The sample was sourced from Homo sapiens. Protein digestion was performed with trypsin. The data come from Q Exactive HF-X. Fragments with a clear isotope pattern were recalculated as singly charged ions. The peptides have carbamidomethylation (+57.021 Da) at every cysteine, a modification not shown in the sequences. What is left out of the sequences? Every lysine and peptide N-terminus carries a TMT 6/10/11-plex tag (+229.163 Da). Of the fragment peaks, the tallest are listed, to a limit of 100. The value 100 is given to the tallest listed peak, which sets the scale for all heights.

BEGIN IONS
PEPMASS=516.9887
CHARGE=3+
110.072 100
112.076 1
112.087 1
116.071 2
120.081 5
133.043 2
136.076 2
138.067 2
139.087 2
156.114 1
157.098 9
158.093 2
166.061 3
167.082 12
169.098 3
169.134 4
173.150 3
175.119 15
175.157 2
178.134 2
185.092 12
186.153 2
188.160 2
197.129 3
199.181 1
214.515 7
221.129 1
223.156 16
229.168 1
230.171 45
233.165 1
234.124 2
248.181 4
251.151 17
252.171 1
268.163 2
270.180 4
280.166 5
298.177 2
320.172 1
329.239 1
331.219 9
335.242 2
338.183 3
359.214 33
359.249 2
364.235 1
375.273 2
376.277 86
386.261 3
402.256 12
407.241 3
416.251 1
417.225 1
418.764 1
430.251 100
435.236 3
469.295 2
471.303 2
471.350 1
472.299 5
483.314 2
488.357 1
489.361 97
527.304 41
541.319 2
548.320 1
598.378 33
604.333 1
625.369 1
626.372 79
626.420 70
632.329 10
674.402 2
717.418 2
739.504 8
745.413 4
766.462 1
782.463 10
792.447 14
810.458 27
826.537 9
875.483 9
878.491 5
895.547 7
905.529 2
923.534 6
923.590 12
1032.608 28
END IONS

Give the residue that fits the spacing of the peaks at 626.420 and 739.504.
Difference 113.084, in line with leucine or isoleucine (L/I) (residue mass 113.084).

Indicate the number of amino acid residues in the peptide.
Residue count: 10.

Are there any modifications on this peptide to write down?
Modifications to report: none.

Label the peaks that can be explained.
{"immonium H": 110.072, "int. PS-CO": 157.098, "int. PS-H2O": 167.082, "int. AP": 169.098, "int. PV-CO": 169.134, "int. PS": 185.092, "int. PV": 197.129, "int. LH-CO": 223.156, "tag ion": 230.171, "int. LH": 251.151, "int. PSL-H2O": 280.166, "int. PSL": 298.177, "int. SLH-H2O": 320.172, "a1": 331.219, "int. SLH": 338.183, "b1": 359.214, "y1-NH3": 359.249, "int. LHL": 364.235, "y1": 376.277, "a2": 402.256, "b2": 430.251, "int. PSLH": 435.236, "y2-H2O": 471.350, "y2": 489.361, "b3": 527.304, "int. PSLHL": 548.320, "a4": 598.378, "b4": 626.372, "y3": 626.420, "y4": 739.504, "a6": 782.463, "b6-H2O": 792.447, "b6": 810.458, "y5": 826.537, "a7": 895.547, "b7-H2O": 905.529, "b7": 923.534, "y6": 923.590}

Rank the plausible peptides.
EAPVPSLHLK (prob. 99%)

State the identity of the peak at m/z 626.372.
That peak, m/z 626.372, is b4: the first 4 residues (EAPV), charge 1+.

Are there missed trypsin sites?
None were missed.

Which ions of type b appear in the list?
b1, b2, b3, b4, b6 and b7.